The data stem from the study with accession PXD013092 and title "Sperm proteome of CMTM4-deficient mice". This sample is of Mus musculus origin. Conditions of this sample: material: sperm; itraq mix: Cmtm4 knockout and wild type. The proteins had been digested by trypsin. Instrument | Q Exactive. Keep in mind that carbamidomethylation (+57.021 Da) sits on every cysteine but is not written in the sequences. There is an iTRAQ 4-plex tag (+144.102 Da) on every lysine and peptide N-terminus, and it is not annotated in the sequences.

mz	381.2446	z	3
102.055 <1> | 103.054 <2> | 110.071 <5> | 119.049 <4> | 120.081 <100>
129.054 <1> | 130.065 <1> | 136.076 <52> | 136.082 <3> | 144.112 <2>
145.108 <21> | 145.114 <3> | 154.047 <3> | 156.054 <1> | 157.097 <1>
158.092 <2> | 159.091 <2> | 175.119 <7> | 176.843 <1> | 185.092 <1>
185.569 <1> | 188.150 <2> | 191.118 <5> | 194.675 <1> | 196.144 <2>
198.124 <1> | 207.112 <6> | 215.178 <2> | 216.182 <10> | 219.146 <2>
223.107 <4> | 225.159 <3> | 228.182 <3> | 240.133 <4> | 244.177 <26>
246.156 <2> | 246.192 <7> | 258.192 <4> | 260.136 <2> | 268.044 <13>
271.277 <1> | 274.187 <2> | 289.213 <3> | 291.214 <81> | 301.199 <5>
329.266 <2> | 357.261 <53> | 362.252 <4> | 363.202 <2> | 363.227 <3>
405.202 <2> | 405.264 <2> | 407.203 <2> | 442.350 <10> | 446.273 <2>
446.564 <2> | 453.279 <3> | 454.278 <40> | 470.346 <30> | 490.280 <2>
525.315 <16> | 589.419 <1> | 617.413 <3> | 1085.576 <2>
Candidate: VLIFAYK (almost certain)
Chemical formula: C52[13C]6H92N10[15N]2O11 | Matched intensity: 76% | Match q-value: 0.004 | Order taken from the database: none
What each peak is:
120.081 imm F
291.214 y1
357.261 b2
136.076 imm Y
454.278 y2
470.346 b3
244.177 b1
145.108 whole tag
525.315 y3
442.350 a3
216.182 a1
617.413 b4
274.187 y1-NH3
329.266 a2
589.419 a4